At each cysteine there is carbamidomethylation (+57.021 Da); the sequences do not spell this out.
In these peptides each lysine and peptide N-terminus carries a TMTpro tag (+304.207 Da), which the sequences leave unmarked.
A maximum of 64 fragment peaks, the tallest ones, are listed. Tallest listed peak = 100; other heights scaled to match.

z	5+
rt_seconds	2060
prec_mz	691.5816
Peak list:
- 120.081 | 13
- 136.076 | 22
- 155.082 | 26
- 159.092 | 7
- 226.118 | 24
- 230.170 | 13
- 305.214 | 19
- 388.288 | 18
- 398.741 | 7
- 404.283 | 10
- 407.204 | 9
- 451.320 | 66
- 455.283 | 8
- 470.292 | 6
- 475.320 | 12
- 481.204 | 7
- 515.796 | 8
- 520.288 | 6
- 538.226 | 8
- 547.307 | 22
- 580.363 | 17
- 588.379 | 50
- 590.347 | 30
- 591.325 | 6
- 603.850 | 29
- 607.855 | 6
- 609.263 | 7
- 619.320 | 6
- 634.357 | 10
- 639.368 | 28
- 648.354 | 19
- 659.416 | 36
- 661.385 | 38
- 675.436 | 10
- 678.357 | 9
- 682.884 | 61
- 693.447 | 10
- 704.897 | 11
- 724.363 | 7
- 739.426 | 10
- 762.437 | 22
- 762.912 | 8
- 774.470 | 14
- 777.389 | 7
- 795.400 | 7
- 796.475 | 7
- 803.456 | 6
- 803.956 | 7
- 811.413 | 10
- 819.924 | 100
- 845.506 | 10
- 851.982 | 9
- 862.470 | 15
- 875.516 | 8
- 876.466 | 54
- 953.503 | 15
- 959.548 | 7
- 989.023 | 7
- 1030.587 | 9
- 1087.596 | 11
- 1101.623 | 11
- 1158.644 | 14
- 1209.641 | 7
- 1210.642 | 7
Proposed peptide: VADALANAAGHLDDLPGALSALSD[-18.0106]LHAHK
Chance of being right: 0.75
Competing matches: VADALANAAGHLDDLPGALSALS[-18.0106]DLHAHK 0.10
Observed mass: 3452.872 Da
Fragment ions, taking the likeliest candidate: 155.082 [internal-PG], 226.118 [internal-PGA], 305.214 [cleaved tag], 398.741 [y4++], 404.283 [b1], 451.320 [y1], 455.283 [y5++], 475.320 [b2], 481.204 [internal-HLDD], 547.307 [y7++], 588.379 [y2], 590.347 [b3], 603.850 [y8++], 639.368 [y9++], 648.354 [b11++], 659.416 [y3], 661.385 [b4], 682.884 [y10++], 704.897 [b12++], 739.426 [y11++], 774.470 [b5], 796.475 [y4], 803.456 [y13++], 803.956 [y13++ isotope], 811.413 [b14-NH3++], 819.924 [b14++], 845.506 [b6], 851.982 [y14++], 876.466 [b15++], 953.503 [b17++], 959.548 [b7], 989.023 [b18++], 1030.587 [b8], 1101.623 [b9], 1158.644 [b10]

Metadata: The material is from Mus musculus. Conditions of this sample: strain: C57BL/6J; material: embryonic heart ventricle; time: embryonic day 15.5; multiplexed genotypes: wild type and homozygous Actn2 p.Met228Thr (6 each). Protein digestion was performed with trypsin. Instrument: Q Exactive HF.